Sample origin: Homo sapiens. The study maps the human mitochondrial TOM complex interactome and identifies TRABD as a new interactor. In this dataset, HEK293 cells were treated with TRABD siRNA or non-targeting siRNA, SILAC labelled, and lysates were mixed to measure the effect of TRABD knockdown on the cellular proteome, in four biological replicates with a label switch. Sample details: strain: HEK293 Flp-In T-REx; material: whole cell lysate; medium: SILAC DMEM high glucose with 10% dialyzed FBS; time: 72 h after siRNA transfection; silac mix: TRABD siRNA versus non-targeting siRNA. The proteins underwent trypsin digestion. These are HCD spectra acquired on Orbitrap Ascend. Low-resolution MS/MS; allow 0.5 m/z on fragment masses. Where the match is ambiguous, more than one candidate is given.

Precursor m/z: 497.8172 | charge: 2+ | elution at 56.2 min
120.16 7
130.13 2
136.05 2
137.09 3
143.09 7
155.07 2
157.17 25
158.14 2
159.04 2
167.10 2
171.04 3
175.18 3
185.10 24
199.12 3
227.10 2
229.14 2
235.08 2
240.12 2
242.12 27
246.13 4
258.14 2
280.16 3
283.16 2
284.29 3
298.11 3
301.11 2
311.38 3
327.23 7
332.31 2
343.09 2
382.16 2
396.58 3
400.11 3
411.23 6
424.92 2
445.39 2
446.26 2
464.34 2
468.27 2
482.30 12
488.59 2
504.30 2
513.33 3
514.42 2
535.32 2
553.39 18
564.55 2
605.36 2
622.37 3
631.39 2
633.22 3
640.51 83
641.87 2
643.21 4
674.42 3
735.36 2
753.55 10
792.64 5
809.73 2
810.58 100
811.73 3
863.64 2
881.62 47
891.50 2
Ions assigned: 298.11 -> y2, 411.23 -> y3, 482.30 -> y4, 553.39 -> y5, 640.51 -> y6, 753.55 -> y7, 810.58 -> y8, 881.62 -> y9, 242.12 -> b3, 513.33 -> b6, 280.16 -> y2-H2O, 622.37 -> y6-H2O, 157.17 -> a2, 327.23 -> a4, 185.10 -> y1 or b2, 811.73 -> y8+i
Rank 1: LAGLSAALLR[Label:13C(6)15N(4)] (99%)
PTMs: a heavy SILAC label on R10 | Elemental formula: C38[13C]6H81N9[15N]4O12 | Calculated monoisotopic mass: 993.6210 Da | Bonds covered: 8 of 9 | Order taken from the database: L9-R10